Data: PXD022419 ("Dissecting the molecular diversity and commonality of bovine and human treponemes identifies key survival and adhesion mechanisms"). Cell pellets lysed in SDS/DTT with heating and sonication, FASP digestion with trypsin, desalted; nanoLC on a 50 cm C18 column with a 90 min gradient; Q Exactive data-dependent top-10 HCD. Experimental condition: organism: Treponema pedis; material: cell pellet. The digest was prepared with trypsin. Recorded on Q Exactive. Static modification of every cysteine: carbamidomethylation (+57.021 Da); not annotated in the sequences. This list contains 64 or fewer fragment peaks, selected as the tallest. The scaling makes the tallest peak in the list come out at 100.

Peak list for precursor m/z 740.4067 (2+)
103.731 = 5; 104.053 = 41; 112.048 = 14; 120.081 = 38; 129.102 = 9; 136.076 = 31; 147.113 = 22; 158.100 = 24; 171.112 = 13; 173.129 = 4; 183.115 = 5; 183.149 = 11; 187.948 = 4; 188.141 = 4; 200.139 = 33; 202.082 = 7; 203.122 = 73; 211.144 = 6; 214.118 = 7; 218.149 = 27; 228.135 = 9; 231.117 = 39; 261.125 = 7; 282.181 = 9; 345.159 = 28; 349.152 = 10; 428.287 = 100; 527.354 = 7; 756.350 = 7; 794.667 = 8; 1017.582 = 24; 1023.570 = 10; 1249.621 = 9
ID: MVNISNFFVPLAK [0.99]
Formula: C70H110N16O17S
Monoisotopic mass: 1478.7956 Da
Error: +2.2 ppm
Matched intensity: 74%
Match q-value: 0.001
From protein: Uncharacterized protein (TPE_0042, S5ZR86)
Order taken from the database: M1-V2, I4-F8, P10-L11
Matched peaks: 104.053 Imm-M | 120.081 Imm-F | 129.102 y1-H2O | 147.113 y1 | 183.149 internal-PL-CO | 200.139 y2-H2O | 202.082 internal-SN | 203.122 a2 | 211.144 internal-PL | 214.118 internal-VN | 218.149 y2 | 228.135 internal-NI | 231.117 b2 | 282.181 internal-PLA | 345.159 b3 | 349.152 internal-SNF | 428.287 y4 | 527.354 y5